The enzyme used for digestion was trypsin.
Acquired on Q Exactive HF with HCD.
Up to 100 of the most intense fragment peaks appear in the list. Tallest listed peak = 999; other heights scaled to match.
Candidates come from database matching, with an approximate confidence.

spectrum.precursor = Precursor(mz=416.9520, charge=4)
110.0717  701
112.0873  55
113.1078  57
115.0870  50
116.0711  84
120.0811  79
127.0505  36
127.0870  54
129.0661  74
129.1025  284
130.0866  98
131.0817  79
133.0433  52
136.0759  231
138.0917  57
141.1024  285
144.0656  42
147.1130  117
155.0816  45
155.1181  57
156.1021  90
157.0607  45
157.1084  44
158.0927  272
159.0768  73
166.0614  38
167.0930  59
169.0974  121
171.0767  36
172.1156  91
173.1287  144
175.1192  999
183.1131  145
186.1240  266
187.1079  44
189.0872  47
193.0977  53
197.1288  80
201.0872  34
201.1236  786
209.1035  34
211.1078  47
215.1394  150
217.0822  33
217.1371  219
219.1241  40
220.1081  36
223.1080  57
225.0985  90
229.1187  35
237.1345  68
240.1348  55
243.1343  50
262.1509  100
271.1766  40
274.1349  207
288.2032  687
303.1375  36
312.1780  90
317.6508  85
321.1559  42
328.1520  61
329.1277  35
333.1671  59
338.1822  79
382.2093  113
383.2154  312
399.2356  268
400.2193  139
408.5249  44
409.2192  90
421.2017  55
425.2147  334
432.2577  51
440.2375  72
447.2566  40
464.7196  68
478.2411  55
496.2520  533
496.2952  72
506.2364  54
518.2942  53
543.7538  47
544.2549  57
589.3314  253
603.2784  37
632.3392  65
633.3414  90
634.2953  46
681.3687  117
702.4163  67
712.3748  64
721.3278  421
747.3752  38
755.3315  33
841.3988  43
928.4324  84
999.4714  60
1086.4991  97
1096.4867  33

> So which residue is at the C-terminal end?
Arginine, symbol R.

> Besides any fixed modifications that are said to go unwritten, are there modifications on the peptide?
Reportable modification: yes; carbamidomethylation on C9 and carbamidomethylation on K10.

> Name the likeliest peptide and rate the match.
DLNVHSASC[Carbamidomethyl]K[Carbamidomethyl]ASYR
Estimated confidence: strong, 90%

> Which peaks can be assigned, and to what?
imm. H at 110.0717, imm. R-NH3 at 112.0873, imm. C(cam) at 133.0433, imm. Y at 136.0759, y(1)-H2O at 157.1084, y(1)-NH3 at 158.0927, y(1) at 175.1192, a(2) at 201.1236, b(2)-H2O at 211.1078, b(2) at 229.1187, y(2)-NH3 at 321.1559, y(2) at 338.1822, y(10)³⁺ at 408.5249, y(6)²⁺ at 421.2017, y(3) at 425.2147, y(7)²⁺ at 464.7196, y(4)-H2O at 478.2411, y(4) at 496.2520, y(9)²⁺ at 543.7538, y(9)²⁺ 13C at 544.2549, y(10)-H2O²⁺ at 603.2784, y(5) at 681.3687, y(6) at 841.3988, y(7) at 928.4324, y(8) at 999.4714, y(9) at 1086.4991

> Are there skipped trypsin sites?
There are none.

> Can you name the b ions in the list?
b2.

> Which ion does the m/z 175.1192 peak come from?
The peak at m/z 175.1192 comes from y(1), that is, the last residue (R), charge 1+.

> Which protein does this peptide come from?
Chitinase-like protein 4 (Chil4, Q91Z98), residues 386 to 399.